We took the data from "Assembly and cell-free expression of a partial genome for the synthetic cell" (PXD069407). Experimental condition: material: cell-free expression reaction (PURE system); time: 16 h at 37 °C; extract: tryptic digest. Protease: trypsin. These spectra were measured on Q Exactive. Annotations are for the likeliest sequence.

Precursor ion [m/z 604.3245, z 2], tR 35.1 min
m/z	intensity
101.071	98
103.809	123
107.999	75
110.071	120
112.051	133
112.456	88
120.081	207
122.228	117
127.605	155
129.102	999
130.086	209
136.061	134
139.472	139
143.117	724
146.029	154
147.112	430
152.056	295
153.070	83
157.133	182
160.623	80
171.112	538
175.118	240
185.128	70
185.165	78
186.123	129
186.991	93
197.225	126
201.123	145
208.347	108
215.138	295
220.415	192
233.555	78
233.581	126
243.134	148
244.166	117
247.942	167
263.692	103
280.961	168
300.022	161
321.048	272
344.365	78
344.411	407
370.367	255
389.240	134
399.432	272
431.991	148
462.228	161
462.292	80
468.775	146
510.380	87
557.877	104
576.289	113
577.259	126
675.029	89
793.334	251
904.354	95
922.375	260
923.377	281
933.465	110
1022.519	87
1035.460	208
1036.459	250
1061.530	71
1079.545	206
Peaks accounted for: 129.102 (y1-H2O); 147.112 (y1); 130.086 (y1-NH3); 120.081 (F immonium); 1079.545 (y10); 462.228 (y4-NH3); 186.123 (b2); 933.465 (b9); 101.071 (Q immonium); 1022.519 (y9); 1061.530 (b10)
Likeliest peptide: KGSSLQQGFQK
Estimated probability: 65%